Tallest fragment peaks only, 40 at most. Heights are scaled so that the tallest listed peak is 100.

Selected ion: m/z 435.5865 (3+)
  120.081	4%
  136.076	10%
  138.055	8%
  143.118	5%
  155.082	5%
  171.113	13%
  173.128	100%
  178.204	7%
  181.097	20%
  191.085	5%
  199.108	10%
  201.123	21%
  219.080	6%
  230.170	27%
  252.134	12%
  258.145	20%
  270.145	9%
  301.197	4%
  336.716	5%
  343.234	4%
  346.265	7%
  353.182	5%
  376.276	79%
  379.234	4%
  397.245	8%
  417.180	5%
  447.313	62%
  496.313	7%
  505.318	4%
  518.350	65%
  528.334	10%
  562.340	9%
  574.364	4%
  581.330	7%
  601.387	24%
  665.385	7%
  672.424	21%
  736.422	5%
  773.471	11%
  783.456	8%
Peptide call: TVGLPTAM(+15.99)AAK(+229.16), probability 0.99
Calculated mass: 1303.7373 Da
Bond coverage: 7 of 10
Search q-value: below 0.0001
From protein: Alpha-aminoadipic semialdehyde synthase, mitochondrial (Aass, Q99K67)
Location: 873-883
Order taken from the database: T1-V2, L4-T6
Fragment assignments: 376.28 y1; 447.31 y2; 518.35 y3; 665.39 y4; 736.42 y5; 201.12 b2; 258.15 b3; 601.39 y4-CH4SO; 672.42 y5-CH4SO; 773.47 y6-CH4SO; 173.13 a2; 143.12 int GL-CO; 171.11 int GL; 181.10 int PT-H2O; 191.09 int AM(+15.99)-CO; 199.11 int PT; 219.08 int AM(+15.99); 252.13 int PTA-H2O; 270.15 int PTA; 417.18 int PTAM(+15.99); 230.17 intact tag

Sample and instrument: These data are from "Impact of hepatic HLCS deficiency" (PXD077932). Organism: Mus musculus. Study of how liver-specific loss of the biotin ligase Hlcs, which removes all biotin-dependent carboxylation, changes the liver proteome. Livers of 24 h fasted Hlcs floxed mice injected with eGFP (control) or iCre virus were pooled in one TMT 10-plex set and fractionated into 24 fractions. The sample: run type: fraction series; material: liver; genotype: Hlcs floxed; time: 24 h fasted; tmt mix: eGFP-injected control and iCre-injected Hlcs liver knockout; fraction: 17. The protease here was trypsin. Peptides were fragmented with HCD and the spectra were recorded on Orbitrap Fusion Lumos.